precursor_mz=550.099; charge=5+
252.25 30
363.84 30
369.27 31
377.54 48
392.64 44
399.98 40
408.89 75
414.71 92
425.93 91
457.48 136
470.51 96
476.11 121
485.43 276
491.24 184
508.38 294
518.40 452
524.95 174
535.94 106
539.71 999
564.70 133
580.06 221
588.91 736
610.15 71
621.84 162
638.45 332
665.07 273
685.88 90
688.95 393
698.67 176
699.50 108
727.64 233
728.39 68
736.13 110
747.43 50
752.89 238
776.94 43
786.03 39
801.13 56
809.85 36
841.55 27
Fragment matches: {"y10 2+": 588.91, "y12 2+": 688.95, "y11 2+": 638.45, "b8 2+": 508.38, "y4-H2O or b12-H2O 3+": 485.43, "y17 3+": 665.07, "y13 2+": 752.89, "b12-H2O 2+": 727.64, "y9 2+": 524.95, "b10 2+": 621.84, "b9 2+": 564.70, "y11 3+": 425.93, "b11 2+": 685.88, "y14-H2O 2+": 801.13, "y6": 747.43, "b13-H2O 2+": 776.94, "b13 2+": 786.03, "y14 2+": 809.85, "y4 2+": 252.25}
Hits: {"K[+8.0142]HFGEFFNLNQTVQSTIEDIK[+8.0142]VK[+8.0142]": 0.90}
Modifications: a heavy SILAC label on K1, a heavy SILAC label on K21 and a heavy SILAC label on K23
Monoisotopic mass: 2745.4552 Da
Taxon: Homo sapiens
Precursor neutral mass: 2745.459 Da
Order not shown by the fragments: K1-F6, F7-N8, S15-I17, E18-D19, I20-K23

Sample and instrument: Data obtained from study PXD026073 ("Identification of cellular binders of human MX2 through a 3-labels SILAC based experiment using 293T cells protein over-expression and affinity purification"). Taxonomy: Homo sapiens. Experimental condition: strain: 293T; material: cell lysate; extract: streptavidin affinity purification. Protease used: trypsin. Mass spectrometer used: LTQ Orbitrap Velos. The fragment scans are low resolution (about ±0.5 m/z).